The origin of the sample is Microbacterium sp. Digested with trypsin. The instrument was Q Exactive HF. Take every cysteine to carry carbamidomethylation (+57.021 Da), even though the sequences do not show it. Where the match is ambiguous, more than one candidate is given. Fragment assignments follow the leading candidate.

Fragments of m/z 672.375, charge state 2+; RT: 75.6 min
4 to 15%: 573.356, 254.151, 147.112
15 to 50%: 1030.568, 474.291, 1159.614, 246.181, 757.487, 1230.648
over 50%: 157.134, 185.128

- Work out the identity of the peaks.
  147.112 [y1 +K] | 246.181 [y2 +V] | 474.291 [y4 +LD] | 573.356 [y5 +V] | 757.487 [y7 +AL] | 1030.568 [y10 +GTD] | 1159.614 [y11 +E] | 1230.648 [y12 +A] | 185.128 [b2 +IA] | 157.134 [a2]

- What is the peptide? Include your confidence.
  {"IAEGTDALVLDVK": "almost certain"}

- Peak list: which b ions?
  b2.